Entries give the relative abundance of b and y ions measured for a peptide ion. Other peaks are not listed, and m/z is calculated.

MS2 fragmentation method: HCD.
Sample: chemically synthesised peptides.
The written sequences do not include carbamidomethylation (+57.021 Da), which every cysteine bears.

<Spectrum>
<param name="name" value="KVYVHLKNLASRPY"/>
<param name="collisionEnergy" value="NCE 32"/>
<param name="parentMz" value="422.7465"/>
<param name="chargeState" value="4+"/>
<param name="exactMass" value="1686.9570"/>
<masses>182.081 279.134 290.185 297.156 314.184 316.847 354.542 370.726 391.234 433.251 434.774 435.235 474.767 487.605 490.302 491.795 522.267 531.309 548.337 593.304 599.838 627.361 649.372 706.388 730.904 740.445 820.431 948.526</masses>
<heights>7202 1700 100 400 300 700 200 100 200 100 200 500 400 400 200 400 10000 200 200 3799 400 200 300 500 100 200 400 200</heights>
<label>"y1" "y2" "b7(3+)" "y5(2+)" "b5(2+)" "y8(3+)" "y9(3+)" "b6(2+)" "b3" "y11(3+)" "b7(2+)" "y3" "y8(2+)" "y12(3+)" "b4" "b8(2+)" "y4" "y9(2+)" "b9(2+)" "y5" "y10(2+)" "b5" "y11(2+)" "y6" "y12(2+)" "b6" "y7" "y8"</label>
</Spectrum>

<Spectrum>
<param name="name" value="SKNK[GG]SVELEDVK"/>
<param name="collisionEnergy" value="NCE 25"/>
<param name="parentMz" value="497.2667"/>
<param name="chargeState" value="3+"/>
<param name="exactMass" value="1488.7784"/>
<masses>147.113 216.134 246.181 286.661 302.171 330.177 361.208 366.692 379.711 416.227 444.233 490.251 500.775 565.296 572.315 580.812 603.335 622.810 637.833 659.347 672.344 732.377 758.416 831.446 887.458 918.478</masses>
<heights>1100 1000 3899 1400 600 1600 900 200 2500 600 1801 2600 400 300 1300 300 4800 1600 600 2200 200 10000 1300 2300 1000 1801</heights>
<label>"y1" "b2" "y2" "b4(2+)" "y5(2+)" "b3" "y3" "y6(2+)" "b6(2+)" "y7(2+)" "b7(2+)" "y4" "b8(2+)" "b9(2+)" "b4" "y9(2+)" "y5" "b10(2+)" "y10(2+)" "b5" "b11(2+)" "y6" "b6" "y7" "b7" "y8"</label>
</Spectrum>

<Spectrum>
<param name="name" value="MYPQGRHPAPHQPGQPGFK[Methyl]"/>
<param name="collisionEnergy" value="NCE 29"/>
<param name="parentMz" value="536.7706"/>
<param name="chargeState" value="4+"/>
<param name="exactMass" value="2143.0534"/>
<masses>161.128 295.111 337.179 369.530 372.706 425.560 462.271 467.560 505.264 553.791 584.973 617.324 636.806 637.836 647.351 671.678 700.836 744.404 812.926 872.462 876.956 1038.494</masses>
<heights>100 1300 200 700 1600 100 1700 600 700 4099 400 10000 1100 600 500 1600 400 5400 400 400 100 100</heights>
<label>"y1" "b2" "y9(3+)" "y10(3+)" "y7(2+)" "y12(3+)" "y4" "b12(3+)" "y9(2+)" "y10(2+)" "y16(3+)" "y17(3+)" "b11(2+)" "y12(2+)" "y6" "y18(3+)" "b12(2+)" "y7" "y15(2+)" "y8" "y16(2+)" "b9"</label>
</Spectrum>